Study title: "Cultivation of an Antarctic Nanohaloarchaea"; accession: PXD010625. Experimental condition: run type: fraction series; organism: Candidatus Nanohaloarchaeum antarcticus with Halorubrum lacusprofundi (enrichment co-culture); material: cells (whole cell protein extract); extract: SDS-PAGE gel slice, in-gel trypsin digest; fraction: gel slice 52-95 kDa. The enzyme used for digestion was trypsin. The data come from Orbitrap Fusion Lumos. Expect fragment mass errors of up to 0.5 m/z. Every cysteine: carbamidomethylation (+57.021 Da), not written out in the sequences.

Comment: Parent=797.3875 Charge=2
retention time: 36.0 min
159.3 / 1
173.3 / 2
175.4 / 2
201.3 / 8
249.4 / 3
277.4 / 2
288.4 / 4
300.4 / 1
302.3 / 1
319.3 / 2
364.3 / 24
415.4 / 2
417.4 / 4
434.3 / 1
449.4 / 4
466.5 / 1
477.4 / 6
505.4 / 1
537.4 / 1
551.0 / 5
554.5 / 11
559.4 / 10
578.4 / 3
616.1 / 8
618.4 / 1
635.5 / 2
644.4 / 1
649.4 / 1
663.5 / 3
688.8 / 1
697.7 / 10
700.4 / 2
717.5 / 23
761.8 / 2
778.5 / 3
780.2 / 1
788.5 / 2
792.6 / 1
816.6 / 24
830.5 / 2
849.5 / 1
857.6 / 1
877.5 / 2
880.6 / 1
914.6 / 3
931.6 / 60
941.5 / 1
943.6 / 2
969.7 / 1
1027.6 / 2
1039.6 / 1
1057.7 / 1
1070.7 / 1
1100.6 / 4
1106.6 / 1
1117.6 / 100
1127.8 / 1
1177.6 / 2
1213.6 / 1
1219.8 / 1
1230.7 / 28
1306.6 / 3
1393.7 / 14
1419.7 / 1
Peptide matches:
1. AEYLWDVYHELR - 99%
Mods: none | Elemental formula: C75H104N18O21 | Calculated monoisotopic mass: 1592.7623 Da | Share of listed intensity explained: 85% | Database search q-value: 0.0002 | Order taken from the database: A1-E2, L11-R12
Fragment matches:
159.3 / 1 ?
173.3 / 2 a2
175.4 / 2 ?
201.3 / 8 b2
249.4 / 3 ?
277.4 / 2 ?
288.4 / 4 y2
300.4 / 1 ?
302.3 / 1 ?
319.3 / 2 ?
364.3 / 24 b3
415.4 / 2 ?
417.4 / 4 y3
434.3 / 1 ?
449.4 / 4 a4
466.5 / 1 ?
477.4 / 6 b4
505.4 / 1 ?
537.4 / 1 ?
551.0 / 5 ?
554.5 / 11 y4
559.4 / 10 y8 2+
578.4 / 3 ?
616.1 / 8 y9 2+
618.4 / 1 ?
635.5 / 2 ?
644.4 / 1 ?
649.4 / 1 ?
663.5 / 3 b5
688.8 / 1 ?
697.7 / 10 y10 2+
700.4 / 2 ?
717.5 / 23 y5
761.8 / 2 ?
778.5 / 3 b6
780.2 / 1 ?
788.5 / 2 prec-H2O 2+
792.6 / 1 ?
816.6 / 24 y6
830.5 / 2 ?
849.5 / 1 ?
857.6 / 1 ?
877.5 / 2 b7
880.6 / 1 ?
914.6 / 3 y7-NH3
931.6 / 60 y7
941.5 / 1 ?
943.6 / 2 ?
969.7 / 1 ?
1027.6 / 2 ?
1039.6 / 1 ?
1057.7 / 1 ?
1070.7 / 1 ?
1100.6 / 4 y8-NH3
1106.6 / 1 ?
1117.6 / 100 y8
1127.8 / 1 ?
1177.6 / 2 b9
1213.6 / 1 ?
1219.8 / 1 ?
1230.7 / 28 y9
1306.6 / 3 b10
1393.7 / 14 y10
1419.7 / 1 ?